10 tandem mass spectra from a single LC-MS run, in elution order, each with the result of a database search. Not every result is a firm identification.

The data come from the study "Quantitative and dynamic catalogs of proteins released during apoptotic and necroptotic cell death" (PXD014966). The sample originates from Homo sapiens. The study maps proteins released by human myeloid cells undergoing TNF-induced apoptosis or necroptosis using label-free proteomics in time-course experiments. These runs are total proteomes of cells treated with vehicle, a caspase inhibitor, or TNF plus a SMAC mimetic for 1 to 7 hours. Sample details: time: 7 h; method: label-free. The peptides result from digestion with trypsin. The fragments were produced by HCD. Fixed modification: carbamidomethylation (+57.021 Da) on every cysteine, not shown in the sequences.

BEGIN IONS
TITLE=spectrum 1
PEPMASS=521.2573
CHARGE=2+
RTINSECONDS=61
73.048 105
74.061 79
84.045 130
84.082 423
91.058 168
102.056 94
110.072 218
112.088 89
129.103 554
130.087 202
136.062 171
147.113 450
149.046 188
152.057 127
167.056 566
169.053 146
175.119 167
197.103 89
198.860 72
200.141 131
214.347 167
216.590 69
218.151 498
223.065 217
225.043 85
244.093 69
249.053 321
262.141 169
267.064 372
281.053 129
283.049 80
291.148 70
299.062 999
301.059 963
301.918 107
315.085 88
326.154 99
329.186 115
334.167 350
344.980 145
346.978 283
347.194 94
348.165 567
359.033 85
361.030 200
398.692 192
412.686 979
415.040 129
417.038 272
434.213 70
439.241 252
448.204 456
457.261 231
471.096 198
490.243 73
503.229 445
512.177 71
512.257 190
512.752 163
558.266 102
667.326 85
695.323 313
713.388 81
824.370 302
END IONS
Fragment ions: 147.11 y1 +K | 218.15 y2 +A | 347.19 y3 +E | 558.27 b5 | 695.32 b6 +H | 348.17 b6++ | 824.37 b7 +E | 412.69 b7++ | 448.20 b8++ +A | 129.10 y1-H2O | 130.09 y1-NH3 | 200.14 y2-H2O | 329.19 y3-H2O | 197.10 b2-NH3 | 667.33 a6 | 512.26 precursor-H2O++ | 512.75 precursor-NH3++ | 74.06 Imm-T | 84.05 Imm-E-H2O | 84.08 Imm-K-NH3 | 102.06 Imm-E | 110.07 Imm-H | 112.09 Imm-R-NH3
Top candidate: GRDQTHEAK - probable, 90%
Mods: none
Backbone bonds with an ion: 4 of 8
Taxon: Homo sapiens
Neutral mass: 1040.500 Da

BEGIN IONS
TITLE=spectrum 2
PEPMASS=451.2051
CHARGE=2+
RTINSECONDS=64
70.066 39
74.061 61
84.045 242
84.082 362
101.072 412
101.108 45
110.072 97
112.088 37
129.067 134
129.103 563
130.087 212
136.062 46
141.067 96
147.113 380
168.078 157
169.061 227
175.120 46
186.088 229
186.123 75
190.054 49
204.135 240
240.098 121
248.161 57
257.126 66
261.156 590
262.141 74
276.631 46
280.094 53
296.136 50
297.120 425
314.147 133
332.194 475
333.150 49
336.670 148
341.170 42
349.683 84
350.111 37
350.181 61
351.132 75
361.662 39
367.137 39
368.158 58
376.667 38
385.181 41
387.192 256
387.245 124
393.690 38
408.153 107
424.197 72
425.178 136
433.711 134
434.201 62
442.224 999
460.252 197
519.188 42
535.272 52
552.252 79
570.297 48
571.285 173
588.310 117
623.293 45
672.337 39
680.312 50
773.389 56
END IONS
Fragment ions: 147.11 y1 +K | 248.16 y2 +T | 535.27 y5 +EAS | 672.34 y6 +H | 336.67 y6++ | 393.69 y7++ +N | 367.14 b3 +DNH | 129.10 y1-H2O | 130.09 y1-NH3 | 385.18 y7-NH3++ | 350.11 b3-NH3 | 74.06 Imm-T | 84.05 Imm-E-H2O | 84.08 Imm-K-NH3 | 101.11 Imm-K | 110.07 Imm-H
Top candidate: DNHEASTK - probable, 90%
Mods: none
Backbone bonds with an ion: 5 of 7
Taxon: Homo sapiens
Neutral mass: 900.396 Da

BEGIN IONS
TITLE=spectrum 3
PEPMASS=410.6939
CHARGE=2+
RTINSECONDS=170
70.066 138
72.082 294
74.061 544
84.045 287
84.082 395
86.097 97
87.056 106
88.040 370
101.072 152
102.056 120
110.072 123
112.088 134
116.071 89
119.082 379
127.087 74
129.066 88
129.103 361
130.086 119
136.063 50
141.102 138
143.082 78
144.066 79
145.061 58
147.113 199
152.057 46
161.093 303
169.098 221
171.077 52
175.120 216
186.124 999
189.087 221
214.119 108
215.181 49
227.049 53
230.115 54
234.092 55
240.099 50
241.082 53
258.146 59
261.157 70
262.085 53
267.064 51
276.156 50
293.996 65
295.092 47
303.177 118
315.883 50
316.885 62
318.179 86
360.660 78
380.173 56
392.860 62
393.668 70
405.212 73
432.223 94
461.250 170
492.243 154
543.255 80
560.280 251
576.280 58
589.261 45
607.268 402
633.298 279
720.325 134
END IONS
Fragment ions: 147.11 y1 +K | 261.16 y2 +N | 318.18 y3 +G | 405.21 y4 +S | 492.24 y5 +S | 607.27 y6 +D | 214.12 b2 +NV | 129.10 y1-H2O | 130.09 y1-NH3 | 589.26 y6-H2O | 87.06 a1 | 186.12 a2 | 72.08 Imm-V | 84.08 Imm-K-NH3 | 88.04 Imm-D
Top candidate: NVDSSGNK - confident, 99%
Mods: none
Backbone bonds with an ion: 6 of 7
Taxon: Homo sapiens
Neutral mass: 819.373 Da

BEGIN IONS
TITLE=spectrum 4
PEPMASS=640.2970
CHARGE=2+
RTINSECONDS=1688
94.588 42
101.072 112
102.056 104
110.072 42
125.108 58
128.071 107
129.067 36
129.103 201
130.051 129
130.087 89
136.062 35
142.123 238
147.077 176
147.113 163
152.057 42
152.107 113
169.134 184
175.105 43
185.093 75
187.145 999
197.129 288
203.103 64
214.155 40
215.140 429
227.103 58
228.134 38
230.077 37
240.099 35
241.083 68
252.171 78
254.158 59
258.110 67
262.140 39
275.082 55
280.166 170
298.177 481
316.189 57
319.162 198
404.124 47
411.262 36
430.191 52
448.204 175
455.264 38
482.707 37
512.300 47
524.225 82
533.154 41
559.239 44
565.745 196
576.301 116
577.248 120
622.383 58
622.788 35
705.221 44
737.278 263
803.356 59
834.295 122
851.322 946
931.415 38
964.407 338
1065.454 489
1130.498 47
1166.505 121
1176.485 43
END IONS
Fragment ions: 147.11 y1 +K | 262.14 y2 +D | 319.16 y3 +G | 448.20 y4 +E | 577.25 y5 +E | 737.28 y6 +C | 851.32 y7 +N | 964.41 y8 +I | 482.71 y8++ | 1065.45 y9 +T | 1166.51 y10 +T | 215.14 b2 +LT | 316.19 b3 +T | 129.10 y1-H2O | 130.09 y1-NH3 | 430.19 y4-H2O | 559.24 y5-H2O | 834.30 y7-NH3 | 524.23 y9-H2O++ | 197.13 b2-H2O | 298.18 b3-H2O | 411.26 b4-H2O | 187.15 a2 | 185.09 int. TT-H2O | 203.10 int. TT | 228.13 int. IN | 275.08 int. NC | 404.12 int. NCE | 102.06 Imm-E
Top candidate: LTTINCEEGDK - confident, 99%
Mods: only the fixed ones
Backbone bonds with an ion: 10 of 10
Taxon: Homo sapiens
Neutral mass: 1278.579 Da

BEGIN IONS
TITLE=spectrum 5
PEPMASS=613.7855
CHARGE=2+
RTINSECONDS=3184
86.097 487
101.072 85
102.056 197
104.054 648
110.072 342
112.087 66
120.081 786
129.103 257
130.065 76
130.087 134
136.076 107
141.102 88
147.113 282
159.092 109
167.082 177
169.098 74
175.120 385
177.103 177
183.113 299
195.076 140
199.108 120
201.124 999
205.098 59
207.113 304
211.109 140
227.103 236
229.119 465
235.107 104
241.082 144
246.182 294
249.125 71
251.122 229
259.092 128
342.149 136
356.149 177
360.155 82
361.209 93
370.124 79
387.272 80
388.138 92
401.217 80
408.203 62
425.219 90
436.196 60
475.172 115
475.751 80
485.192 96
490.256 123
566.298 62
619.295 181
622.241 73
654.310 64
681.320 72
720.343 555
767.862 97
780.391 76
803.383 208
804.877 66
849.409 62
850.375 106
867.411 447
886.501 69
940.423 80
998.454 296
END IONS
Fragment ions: 147.11 y1 +K | 246.18 y2 +V | 361.21 y3 +D | 490.26 y4 +E | 619.30 y5 +E | 720.34 y6 +T | 867.41 y7 +F | 998.45 y8 +M | 229.12 b2 +EV | 360.16 b3 +M | 129.10 y1-H2O | 130.09 y1-NH3 | 849.41 y7-H2O | 211.11 b2-H2O | 342.15 b3-H2O | 102.06 a1 | 201.12 a2 | 241.08 int. EE-H2O | 249.13 int. FT | 259.09 int. EE | 475.17 int. TEED | 104.05 Imm-M | 120.08 Imm-F
Top candidate: EVMFTEEDVK - confident, 99%
Mods: none
Backbone bonds with an ion: 8 of 9
Neutral mass: 1225.556 Da

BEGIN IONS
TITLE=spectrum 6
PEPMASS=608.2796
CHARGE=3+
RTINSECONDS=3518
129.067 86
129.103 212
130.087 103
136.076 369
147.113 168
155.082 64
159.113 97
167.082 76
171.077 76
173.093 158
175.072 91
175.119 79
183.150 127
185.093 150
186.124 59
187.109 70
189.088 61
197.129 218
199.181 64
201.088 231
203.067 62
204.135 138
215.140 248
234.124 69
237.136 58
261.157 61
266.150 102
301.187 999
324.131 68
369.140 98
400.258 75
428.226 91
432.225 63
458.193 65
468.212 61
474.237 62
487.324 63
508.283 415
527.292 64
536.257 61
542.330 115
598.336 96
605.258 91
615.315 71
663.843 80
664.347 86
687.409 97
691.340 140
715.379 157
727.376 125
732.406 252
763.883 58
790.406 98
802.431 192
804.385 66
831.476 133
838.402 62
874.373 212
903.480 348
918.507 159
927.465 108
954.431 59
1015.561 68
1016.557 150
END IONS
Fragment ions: 147.11 y1 +K | 204.14 y2 +G | 428.23 y4 +SH | 527.29 y5 +V | 598.34 y6 +A | 727.38 y7 +E | 536.26 y15+++ | 458.19 b5 | 129.10 y1-H2O | 130.09 y1-NH3 | 186.12 y2-H2O | 187.11 y2-NH3 | 838.40 y8-NH3 | 189.09 a2
Top candidate: ESPGSSEFFQEAVSHGK - probable, 90%
Mods: none
Backbone bonds with an ion: 8 of 16
Taxon: Homo sapiens
Neutral mass: 1821.817 Da

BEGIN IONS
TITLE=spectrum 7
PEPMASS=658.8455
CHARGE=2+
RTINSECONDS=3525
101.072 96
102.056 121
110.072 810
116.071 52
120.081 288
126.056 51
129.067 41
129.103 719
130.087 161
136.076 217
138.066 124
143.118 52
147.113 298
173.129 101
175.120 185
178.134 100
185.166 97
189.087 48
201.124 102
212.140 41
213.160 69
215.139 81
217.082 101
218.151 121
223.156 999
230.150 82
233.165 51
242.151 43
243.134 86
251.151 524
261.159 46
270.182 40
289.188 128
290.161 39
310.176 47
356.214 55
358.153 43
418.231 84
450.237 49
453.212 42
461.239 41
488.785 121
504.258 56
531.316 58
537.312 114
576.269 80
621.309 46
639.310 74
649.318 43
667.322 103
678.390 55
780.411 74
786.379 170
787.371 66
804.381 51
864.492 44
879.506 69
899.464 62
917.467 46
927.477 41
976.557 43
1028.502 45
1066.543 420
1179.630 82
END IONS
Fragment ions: 147.11 y1 +K | 218.15 y2 +A | 289.19 y3 +A | 418.23 y4 +E | 531.32 y5 +L | 678.39 y6 +F | 864.49 y8 +SV | 1066.54 y10 +SD | 1179.63 y11 +I | 251.15 b2 +HI | 453.21 b4 +SD | 639.31 b6 +SV | 786.38 b7 +F | 899.46 b8 +L | 450.24 b8++ | 1028.50 b9 +E | 129.10 y1-H2O | 130.09 y1-NH3 | 201.12 y2-NH3 | 223.16 a2 | 215.14 int. LE-CO | 233.17 int. FL-CO | 243.13 int. LE | 261.16 int. FL | 461.24 int. FLEA | 102.06 Imm-E | 110.07 Imm-H | 120.08 Imm-F
Top candidate: HISDSVFLEAAK - confident, 99%
Mods: none
Backbone bonds with an ion: 9 of 11
Taxon: Homo sapiens
Neutral mass: 1315.676 Da
Another precursor seems to contribute: TKPSDEEM[Oxidation]LFIYGHYK [z=3] - 230.15 b2 | 310.18 y2 | 504.26 y4 | 667.32 y5 | 780.41 y6 | 927.48 y7

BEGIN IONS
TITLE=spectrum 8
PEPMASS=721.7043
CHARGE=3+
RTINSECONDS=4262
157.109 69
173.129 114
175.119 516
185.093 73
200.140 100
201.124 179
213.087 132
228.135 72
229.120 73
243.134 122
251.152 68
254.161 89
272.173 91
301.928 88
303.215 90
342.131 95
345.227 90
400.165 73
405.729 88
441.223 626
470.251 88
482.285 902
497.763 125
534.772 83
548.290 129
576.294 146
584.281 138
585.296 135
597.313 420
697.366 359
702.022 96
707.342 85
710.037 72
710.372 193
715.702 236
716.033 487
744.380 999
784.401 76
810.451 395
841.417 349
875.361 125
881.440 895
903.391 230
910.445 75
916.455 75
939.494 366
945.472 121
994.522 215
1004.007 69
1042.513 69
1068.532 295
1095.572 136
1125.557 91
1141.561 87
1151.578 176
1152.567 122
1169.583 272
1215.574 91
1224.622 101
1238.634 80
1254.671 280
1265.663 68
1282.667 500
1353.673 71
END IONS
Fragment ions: 175.12 y1 +R | 345.23 y3 +AV | 482.29 y4 +H | 597.31 y5 +D | 744.38 y6 +F | 881.44 y7 +H | 441.22 y7++ | 994.52 y8 +L | 497.76 y8++ | 1095.57 y9 +T | 548.29 y9++ | 1224.62 y10 +E | 1353.67 y11 +E | 1004.01 y17++ | 254.16 b2 +RP | 584.28 b5 +ENS | 697.37 b6 +L | 810.45 b7 +L | 405.73 b7++ | 939.49 b8 +E | 470.25 b8++ | 1068.53 b9 +E | 534.77 b9++ | 1169.58 b10 +T | 585.30 b10++ | 1282.67 b11 +L | 710.37 b12++ +H | 841.42 b14++ +FD | 945.47 b16++ +HA | 157.11 y1-H2O | 1151.58 b10-H2O | 1152.57 b10-NH3 | 576.29 b10-H2O++ | 1254.67 a11 | 715.70 precursor-H2O+++ | 716.03 precursor-NH3+++ | 173.13 int. SL-CO | 201.12 int. SL | 243.13 int. LE | 251.15 int. LH | 400.17 int. HFD
Top candidate: RPENSLLEETLHFDHAVR - confident, 99%
Mods: none
Backbone bonds with an ion: 15 of 17
Taxon: Homo sapiens
Neutral mass: 2162.091 Da

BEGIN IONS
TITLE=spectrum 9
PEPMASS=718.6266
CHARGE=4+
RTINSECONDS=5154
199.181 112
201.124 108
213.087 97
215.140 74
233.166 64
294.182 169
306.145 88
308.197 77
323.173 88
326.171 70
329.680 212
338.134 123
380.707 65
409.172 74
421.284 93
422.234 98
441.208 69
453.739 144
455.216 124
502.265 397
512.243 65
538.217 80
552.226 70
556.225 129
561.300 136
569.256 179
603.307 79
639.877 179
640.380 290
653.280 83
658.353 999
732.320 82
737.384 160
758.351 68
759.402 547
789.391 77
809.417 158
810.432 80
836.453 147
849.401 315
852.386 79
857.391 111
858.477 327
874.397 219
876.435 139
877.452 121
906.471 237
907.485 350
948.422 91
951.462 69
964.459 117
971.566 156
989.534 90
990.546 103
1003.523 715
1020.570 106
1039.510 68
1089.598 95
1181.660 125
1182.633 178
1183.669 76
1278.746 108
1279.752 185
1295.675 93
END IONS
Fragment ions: 809.42 y7 | 906.47 y8 +P | 453.74 y8++ | 1003.52 y9 +P | 502.27 y9++ | 556.23 b5 | 653.28 b6 +P | 849.40 b8 +PV | 338.13 b3-H2O | 409.17 b4-H2O | 538.22 b5-H2O | 732.32 b7-H2O | 294.18 int. PPV | 308.20 int. LPP | 323.17 int. PPQ
Top candidate: EPEAEPPVPPQVSVEVALPPPAEHEVK - possible, 60%
Neutral mass: 2870.477 Da
Another precursor seems to contribute: AAYPDLENPPLLVTPSQQAK [z=3] - 306.15 b3 | 561.30 y5 | 658.35 y6 | 759.40 y7 | 874.40 b8 | 1278.75 y12

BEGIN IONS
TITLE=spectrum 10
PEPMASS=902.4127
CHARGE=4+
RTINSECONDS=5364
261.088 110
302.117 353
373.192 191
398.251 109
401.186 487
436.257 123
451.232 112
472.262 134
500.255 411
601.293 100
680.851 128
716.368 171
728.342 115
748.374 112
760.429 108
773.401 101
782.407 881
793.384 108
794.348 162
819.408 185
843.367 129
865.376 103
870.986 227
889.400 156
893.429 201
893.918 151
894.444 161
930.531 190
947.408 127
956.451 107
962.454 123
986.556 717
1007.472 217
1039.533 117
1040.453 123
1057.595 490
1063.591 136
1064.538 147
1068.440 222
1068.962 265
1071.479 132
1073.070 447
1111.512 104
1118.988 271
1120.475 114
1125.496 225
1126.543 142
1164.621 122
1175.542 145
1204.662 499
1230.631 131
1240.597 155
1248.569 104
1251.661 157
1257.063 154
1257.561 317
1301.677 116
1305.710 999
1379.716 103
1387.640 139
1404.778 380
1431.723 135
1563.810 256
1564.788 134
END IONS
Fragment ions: 794.35 y6 | 893.43 y7 +V | 1111.51 y9 +FA | 1248.57 y10 +H | 889.40 y15++ | 1118.99 y19++ | 1175.54 y20++ +L | 1257.06 y21++ +Y | 947.41 y8-NH3 | 1257.56 y21++ isotope
Top candidate: NNAGFLSYNIYLTGWDESQANHFAVHHDEEK - probable, 90%
Mods: none
Backbone bonds with an ion: 8 of 30
Taxon: Homo sapiens
Neutral mass: 3605.622 Da
Another precursor seems to contribute: AAVPSGASTGIYEALELR [z=2] - 1164.62 y10 | 1251.66 y11 | 1379.72 y13 | 1563.81 y15